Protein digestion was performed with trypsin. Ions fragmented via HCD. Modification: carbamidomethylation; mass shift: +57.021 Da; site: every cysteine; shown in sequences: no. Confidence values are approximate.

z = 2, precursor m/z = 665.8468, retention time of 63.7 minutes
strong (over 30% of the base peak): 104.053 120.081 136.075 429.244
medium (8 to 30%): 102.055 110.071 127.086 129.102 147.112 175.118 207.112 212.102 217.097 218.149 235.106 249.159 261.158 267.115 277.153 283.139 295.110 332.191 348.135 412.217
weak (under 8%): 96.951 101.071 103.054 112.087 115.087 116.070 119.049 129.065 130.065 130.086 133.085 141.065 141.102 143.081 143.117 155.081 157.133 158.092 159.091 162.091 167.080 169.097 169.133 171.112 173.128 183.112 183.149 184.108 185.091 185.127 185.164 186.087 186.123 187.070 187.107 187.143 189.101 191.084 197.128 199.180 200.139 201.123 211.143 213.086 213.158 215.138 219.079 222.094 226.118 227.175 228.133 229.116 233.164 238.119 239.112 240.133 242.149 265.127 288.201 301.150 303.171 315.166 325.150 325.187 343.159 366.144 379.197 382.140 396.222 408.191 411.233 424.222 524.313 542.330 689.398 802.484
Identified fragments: 147.112 y1; 218.149 y2; 332.191 y3; 429.244 y4; 542.330 y5; 689.398 y6; 802.484 y7; 235.106 b2; 366.144 b3; 129.102 y1-H2O; 130.086 y1-NH3; 200.139 y2-H2O; 201.123 y2-NH3; 315.166 y3-NH3; 411.233 y4-H2O; 412.217 y4-NH3; 217.097 b2-H2O; 348.135 b3-H2O; 207.112 a2; 158.092 int(NA-CO); 183.149 int(LP-CO); 184.108 int(PN-CO); 186.087 int(NA); 191.084 int(SM-CO); 211.143 int(LP); 212.102 int(PN); 219.079 int(SM); 233.164 int(IF-CO); 249.159 int(YI-CO); 261.158 int(IF); 267.115 int(MY-CO); 277.153 int(YI); 283.139 int(PNA); 295.110 int(MY); 325.187 int(LPN); 382.140 int(SMY); 396.222 int(LPNA); 408.191 int(MYI); 424.222 int(YIF); 104.053 M immonium; 120.081 F immonium; 136.075 Y immonium
Best hit: FSMYIFLPNAK (secure)
Formula: C65H95N13O15S
Monoisotopic mass: 1329.6791 Da
Measured neutral mass: 1329.679 Da